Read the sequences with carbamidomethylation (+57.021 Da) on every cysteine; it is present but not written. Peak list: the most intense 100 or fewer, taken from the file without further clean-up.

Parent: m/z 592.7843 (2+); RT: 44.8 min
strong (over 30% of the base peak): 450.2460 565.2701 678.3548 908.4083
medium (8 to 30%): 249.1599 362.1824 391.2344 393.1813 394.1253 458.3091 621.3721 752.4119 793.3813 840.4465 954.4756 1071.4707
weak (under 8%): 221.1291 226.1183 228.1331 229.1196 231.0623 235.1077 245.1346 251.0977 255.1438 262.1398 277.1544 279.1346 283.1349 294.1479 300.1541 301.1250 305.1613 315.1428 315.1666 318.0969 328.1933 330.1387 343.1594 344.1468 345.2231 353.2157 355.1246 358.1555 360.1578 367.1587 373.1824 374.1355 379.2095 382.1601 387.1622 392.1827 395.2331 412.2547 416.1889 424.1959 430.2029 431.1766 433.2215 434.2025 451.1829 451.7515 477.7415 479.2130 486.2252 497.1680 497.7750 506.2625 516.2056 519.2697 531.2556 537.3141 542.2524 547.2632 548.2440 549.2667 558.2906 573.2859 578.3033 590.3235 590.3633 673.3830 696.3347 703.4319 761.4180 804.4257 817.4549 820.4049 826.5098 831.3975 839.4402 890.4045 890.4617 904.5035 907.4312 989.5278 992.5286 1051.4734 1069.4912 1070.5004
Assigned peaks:
450.2460,y4
908.4083,y8
678.3548,y6
565.2701,y5
249.1599,a2
793.3813,y7
1071.4707,y9
394.1253,int. YDD
362.1824,y3-17
229.1196,int. DL
379.2095,y3
392.1827,b3
277.1544,b2
890.4045,y8-18
305.1613,y2-17
344.1468,int. DDL
548.2440,y5-17
433.2215,y4-17
300.1541,int. LN(deam)A
283.1349,y5^2
231.0623,int. DD
Best candidate: LYDDLN(deam)AGFR, probability 99%
Formula: C53H77N13O18; Mass error: +2.6 ppm; Explained intensity: 48%; Neutral mass: 1183.554 Da; Residues the ladder does not order: G8-R10

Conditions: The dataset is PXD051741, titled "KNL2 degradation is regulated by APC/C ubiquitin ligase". Organism(s): Arabidopsis thaliana. Conditions of this sample: extract: IgG bead affinity purification, in-gel tryptic digest. Protease: trypsin. For these measurements the instrument was maXis.